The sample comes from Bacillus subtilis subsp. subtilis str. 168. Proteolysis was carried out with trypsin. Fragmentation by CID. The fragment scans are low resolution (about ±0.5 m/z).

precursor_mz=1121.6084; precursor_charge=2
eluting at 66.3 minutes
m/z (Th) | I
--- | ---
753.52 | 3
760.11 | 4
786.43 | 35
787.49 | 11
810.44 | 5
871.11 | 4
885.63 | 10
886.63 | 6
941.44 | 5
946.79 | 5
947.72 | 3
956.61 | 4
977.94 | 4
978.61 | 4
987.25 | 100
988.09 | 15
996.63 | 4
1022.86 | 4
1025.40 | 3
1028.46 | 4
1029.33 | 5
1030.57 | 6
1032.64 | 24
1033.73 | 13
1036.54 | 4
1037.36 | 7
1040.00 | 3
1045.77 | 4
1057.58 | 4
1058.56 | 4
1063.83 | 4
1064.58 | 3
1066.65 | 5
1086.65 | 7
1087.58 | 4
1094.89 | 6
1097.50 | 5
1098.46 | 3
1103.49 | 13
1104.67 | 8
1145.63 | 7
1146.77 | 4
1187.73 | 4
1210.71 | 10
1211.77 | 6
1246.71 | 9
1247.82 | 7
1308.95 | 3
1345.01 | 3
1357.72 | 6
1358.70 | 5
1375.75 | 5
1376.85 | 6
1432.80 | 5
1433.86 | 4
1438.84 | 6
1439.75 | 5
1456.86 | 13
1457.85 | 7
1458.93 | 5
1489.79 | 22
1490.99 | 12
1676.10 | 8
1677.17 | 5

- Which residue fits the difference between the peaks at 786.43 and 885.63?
  A difference of 99.20 is observed; it matches valine (V), residue mass 99.07.

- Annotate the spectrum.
  y8: 786.43
y9: 885.63
y10: 1032.64
y11: 1145.63
y12: 1246.71
y13: 1375.75
y14: 1432.80
y15: 1489.79
y16: 1676.10
y19++: 987.25
b7: 753.52
b8: 810.44
b10: 996.63
b11: 1097.50
b12: 1210.71
b14: 1456.86
b14-H2O: 1438.84
y8 M+1: 787.49
y9 M+1: 886.63
y10 M+1: 1033.73
b11 M+1: 1098.46
y11 M+1: 1146.77
b12 M+1: 1211.77
y12 M+1: 1247.82
y14 M+1: 1433.86
b14-H2O M+1: 1439.75
b14 M+1: 1457.85
y16 M+1: 1677.17

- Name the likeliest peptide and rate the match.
  GLVPEAWGGETIFVPLSALTGK 99%